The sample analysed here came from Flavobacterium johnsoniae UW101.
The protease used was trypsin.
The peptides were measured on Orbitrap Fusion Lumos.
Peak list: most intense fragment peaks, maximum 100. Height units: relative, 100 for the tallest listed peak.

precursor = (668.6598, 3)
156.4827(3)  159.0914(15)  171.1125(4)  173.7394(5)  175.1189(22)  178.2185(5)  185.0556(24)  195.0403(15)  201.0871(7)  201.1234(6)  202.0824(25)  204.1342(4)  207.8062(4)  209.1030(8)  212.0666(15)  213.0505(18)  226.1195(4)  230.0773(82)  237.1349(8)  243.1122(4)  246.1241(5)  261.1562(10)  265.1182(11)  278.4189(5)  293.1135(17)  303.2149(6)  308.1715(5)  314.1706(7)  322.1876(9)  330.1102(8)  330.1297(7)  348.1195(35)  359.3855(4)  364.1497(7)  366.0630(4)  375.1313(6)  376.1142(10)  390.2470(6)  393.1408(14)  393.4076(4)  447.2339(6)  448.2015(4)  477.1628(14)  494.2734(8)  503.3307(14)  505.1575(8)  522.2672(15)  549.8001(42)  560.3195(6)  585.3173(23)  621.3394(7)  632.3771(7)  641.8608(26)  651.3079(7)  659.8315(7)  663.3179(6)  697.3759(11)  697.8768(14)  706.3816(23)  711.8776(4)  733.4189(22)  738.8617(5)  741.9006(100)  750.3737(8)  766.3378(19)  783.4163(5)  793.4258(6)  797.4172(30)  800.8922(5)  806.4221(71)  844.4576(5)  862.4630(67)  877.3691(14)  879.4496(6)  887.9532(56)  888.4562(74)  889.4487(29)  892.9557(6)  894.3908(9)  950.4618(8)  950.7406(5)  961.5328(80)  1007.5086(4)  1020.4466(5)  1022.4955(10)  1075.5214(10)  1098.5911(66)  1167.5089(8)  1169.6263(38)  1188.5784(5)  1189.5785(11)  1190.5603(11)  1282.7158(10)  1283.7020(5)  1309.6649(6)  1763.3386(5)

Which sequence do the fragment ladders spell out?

Precursor neutral mass is 2002.958 Da (m/z 668.6598, charge state 3+).

y series, reading in from the C-terminus, initial value water plus a proton (19.018):
y1 175.1189: +156.1011 = R
y2 303.2149: +128.0960 = K
y3 390.2470: +87.0321 = S
y4 503.3307: +113.0837 = L/I
y5 632.3771: +129.0464 = E
y6 733.4189: +101.0418 = T
y7 862.4630: +129.0441 = E
y8 961.5328: +99.0698 = V
y9 1098.5911: +137.0583 = H
y10 1169.6263: +71.0352 = A
y11 1282.7158: +113.0895 = L/I
The whole peptide (MH+) lies 721.25 above the last y ion, matching a stretch that the mass alone does not identify

b series, read from the N-terminus, beginning at a proton (1.007):
b2 230.0773: +229.0700 = a gap that fits D + N (order open)
b3 393.1408: +163.0635 = Y

Joining the ladders at b 393.1408 and y 1282.7158: 329.12 = a stretch that the mass alone does not identify

These steps get as far as {229.0700}Y{329.12}LAHVETELSKR, leaving the gaps open. Leu and Ile weigh the same, so both are written L.

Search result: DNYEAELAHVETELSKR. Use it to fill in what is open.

229.0700 = DN (calculated 229.070)
329.12 = EAE (calculated 329.122)
Total: 2002.960 Da calculated, 2002.958 Da from the precursor.

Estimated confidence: 99%
Fragment assignments: 175.1189 y1+; 201.0871 internal EA; 201.1234 internal LS; 202.0824 a2+; 209.1030 internal AH; 212.0666 b2-H2O+; 213.0505 b2-NH3+; 230.0773 b2+; 237.1349 internal HV; 265.1182 internal YE-CO; 293.1135 internal YE; 303.2149 y2+; 308.1715 internal AHV; 314.1706 internal AEL; 322.1876 internal LAH; 330.1297 internal EAE; 364.1497 internal YEA; 375.1313 b3-H2O+; 376.1142 b3-NH3+; 390.2470 y3+; 393.1408 b3+; 503.3307 y4+; 505.1575 b4-NH3+; 549.8001 y9++; 585.3173 y10++; 632.3771 y5+; 641.8608 y11++; 697.3759 y12-H2O++; 697.8768 y12-H2O++ iso1; 706.3816 y12++; 733.4189 y6+; 741.9006 y13++; 797.4172 y14-H2O++; 806.4221 y14++; 844.4576 y7-H2O+; 862.4630 y7+; 887.9532 y15++; 888.4562 y15++ iso1; 961.5328 y8+; 1098.5911 y9+; 1169.6263 y10+; 1282.7158 y11+